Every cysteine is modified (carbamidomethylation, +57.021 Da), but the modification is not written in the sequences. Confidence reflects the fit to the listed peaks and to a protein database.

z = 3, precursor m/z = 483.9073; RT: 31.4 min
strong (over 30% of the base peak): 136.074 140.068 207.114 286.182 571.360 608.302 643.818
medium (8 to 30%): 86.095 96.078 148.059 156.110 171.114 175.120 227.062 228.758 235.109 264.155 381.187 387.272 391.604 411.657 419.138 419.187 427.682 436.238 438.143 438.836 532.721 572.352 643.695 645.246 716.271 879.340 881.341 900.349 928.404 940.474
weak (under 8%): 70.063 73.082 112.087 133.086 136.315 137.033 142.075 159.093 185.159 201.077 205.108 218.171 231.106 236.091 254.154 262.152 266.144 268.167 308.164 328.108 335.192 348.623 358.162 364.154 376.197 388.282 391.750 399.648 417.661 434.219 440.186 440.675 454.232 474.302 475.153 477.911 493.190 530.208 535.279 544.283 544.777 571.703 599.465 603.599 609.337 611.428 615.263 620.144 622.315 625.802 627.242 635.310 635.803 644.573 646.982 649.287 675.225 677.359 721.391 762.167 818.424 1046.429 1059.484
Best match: YAEERDDPSVLR
Chance of being right: 0.99
Modifications: none | Molecular formula: C61H96N18O23 | Calculated mass: 1448.6896 Da | Share of listed intensity explained: 45% | Source protein: DUF7998 domain-containing protein (HFX_2182, I3R6L1) | Residues the ladder does not order: V10-L11
Fragment matches:
70.06  P immonium
86.10  L/I immonium
112.09  R-NH3 immonium
136.07  Y immonium
175.12  y1+
207.11  a2+
235.11  b2+
286.18  y5++
364.15  b3+
387.27  y3+
440.19  b7++
474.30  y4+
493.19  b4+
571.36  y5+
608.30  y10++
635.31  y11-NH3++
643.82  y11++
649.29  b5+
879.34  b7+
940.47  y8-NH3+

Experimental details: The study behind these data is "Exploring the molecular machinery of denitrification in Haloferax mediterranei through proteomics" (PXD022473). organism=Haloferax mediterranei ATCC 33500. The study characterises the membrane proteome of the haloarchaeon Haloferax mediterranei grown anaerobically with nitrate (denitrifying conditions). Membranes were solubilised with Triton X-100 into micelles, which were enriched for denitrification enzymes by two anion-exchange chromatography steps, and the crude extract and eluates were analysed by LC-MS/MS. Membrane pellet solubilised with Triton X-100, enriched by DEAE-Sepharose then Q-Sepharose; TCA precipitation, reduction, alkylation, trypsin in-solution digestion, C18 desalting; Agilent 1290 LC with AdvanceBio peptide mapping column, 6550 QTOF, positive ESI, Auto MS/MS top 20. The sample: strain: R-4 (ATCC 33500); material: membrane fraction (detergent micelles); genotype: wild type; treatment: anaerobic with 50 mM nitrate (denitrifying); time: 6 days anaerobic incubation; medium: 20% salt water with 0.5% yeast extract; extract: Triton X-100 solubilised membrane proteins; method: reversed-phase peptide LC, positive ESI QTOF, Auto MS/MS. Protease: trypsin. MS/MS fragmentation: CID.